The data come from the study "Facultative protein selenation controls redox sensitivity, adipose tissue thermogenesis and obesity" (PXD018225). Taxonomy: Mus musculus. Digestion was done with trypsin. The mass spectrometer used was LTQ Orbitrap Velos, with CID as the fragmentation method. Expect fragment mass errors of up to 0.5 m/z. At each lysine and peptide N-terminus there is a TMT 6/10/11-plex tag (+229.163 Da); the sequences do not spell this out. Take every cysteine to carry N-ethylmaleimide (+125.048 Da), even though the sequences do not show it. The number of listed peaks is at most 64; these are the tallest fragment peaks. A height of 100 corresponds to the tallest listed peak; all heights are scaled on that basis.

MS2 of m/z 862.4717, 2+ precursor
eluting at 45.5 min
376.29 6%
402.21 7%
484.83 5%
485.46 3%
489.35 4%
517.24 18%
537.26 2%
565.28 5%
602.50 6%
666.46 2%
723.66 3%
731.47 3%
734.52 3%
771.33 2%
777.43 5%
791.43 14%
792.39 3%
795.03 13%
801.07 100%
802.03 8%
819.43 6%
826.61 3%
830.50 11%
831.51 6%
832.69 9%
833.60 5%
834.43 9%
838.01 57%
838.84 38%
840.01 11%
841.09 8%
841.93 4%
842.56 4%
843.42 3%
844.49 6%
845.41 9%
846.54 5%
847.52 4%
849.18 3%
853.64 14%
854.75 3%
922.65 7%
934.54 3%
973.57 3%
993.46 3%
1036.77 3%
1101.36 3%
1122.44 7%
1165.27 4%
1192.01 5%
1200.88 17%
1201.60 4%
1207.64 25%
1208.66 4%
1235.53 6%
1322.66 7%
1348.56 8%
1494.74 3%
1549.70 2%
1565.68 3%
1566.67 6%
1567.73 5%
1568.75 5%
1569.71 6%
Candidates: {"GDDSFNQELLK": 0.99}
Mods: only the fixed ones | Elemental formula: C70[13C]8H124N16[15N]2O25 | Calculated mass: 1722.9194 Da | Bonds covered: 7 of 10 | Protein match: DENN domain containing 4A (Dennd4a, E9Q8V6) | Position in protein: 1761-1771 | Protein's organism: Mus musculus | Residues the ladder does not order: G1-D2, S4-F5, N6-Q7
What each peak is:
mz,ion
376.29,y1
402.21,b2
489.35,y2
517.24,b3
602.50,y3
731.47,y4
842.56,y5-NH3
853.64,prec-H2O²⁺
973.57,y6
993.46,b7
1122.44,b8
1207.64,y8
1208.66,y8 iso1
1235.53,b9
1322.66,y9
1348.56,b10